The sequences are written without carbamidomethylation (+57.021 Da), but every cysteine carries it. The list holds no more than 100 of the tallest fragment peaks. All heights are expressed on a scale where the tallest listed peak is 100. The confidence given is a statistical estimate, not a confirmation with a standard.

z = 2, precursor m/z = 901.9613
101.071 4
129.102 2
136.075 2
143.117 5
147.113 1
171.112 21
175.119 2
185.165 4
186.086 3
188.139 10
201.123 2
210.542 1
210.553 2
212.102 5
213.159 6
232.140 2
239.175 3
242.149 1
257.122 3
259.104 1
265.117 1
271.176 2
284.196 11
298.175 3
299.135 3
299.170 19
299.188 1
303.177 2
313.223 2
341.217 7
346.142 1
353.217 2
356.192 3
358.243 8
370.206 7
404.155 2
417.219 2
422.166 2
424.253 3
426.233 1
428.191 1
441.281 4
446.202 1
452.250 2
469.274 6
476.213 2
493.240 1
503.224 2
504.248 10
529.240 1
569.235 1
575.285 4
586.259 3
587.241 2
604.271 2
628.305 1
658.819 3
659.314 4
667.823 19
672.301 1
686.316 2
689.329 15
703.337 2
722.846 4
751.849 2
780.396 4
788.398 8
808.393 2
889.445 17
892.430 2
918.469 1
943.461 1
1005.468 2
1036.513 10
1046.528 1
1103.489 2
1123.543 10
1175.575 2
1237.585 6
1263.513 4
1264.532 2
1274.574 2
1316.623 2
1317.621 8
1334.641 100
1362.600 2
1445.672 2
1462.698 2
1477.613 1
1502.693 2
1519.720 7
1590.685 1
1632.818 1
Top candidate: AVLGQPNSFTVNASNAGR
Match confidence: 0.99
PTMs: none
Calculated monoisotopic mass: 1801.9071 Da
Share of listed intensity explained: 76%
Source protein: Filamin-A-like (LOC116305872, A0A6P8IWE9)
Location: 2847-2864
Neutral mass: 1801.908 Da
Fragment ions:
1334.641 y13
171.112 b2
667.823 y13^2+
299.170 internal-LGQ
889.445 y9
689.329 y7
284.196 b3
504.248 y5
1123.543 y11
1036.513 y10
788.398 y8
1317.621 y13-NH3
1519.720 y15
341.217 b4
1237.585 y12
213.159 internal-VL
469.274 b5
212.102 internal-PN
143.117 a2
101.071 immonium Q
722.846 y14-H2O^2+
185.165 internal-VL-CO
575.285 y6
441.281 a5
659.314 y13-NH3^2+
658.819 y13-H2O^2+
186.086 internal-GQ
299.135 internal-PNS
1316.623 y13-H2O
175.119 y1
1502.693 y15-NH3
751.849 y15-NH3^2+
201.123 internal-TV
232.140 y2
1462.698 y14
417.219 y4
303.177 y3
452.250 b5-NH3
1445.672 y14-NH3
808.393 y16-NH3^2+
313.223 a4
672.301 y7-NH3
446.202 internal-PNSF

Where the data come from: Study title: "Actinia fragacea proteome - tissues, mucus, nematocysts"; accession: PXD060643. Sample from Actinia fragacea. Sample conditions: material: nematocysts; extract: SDT buffer protein extract, trypsin digest. Enzyme: trypsin. Spectra from Q Exactive HF.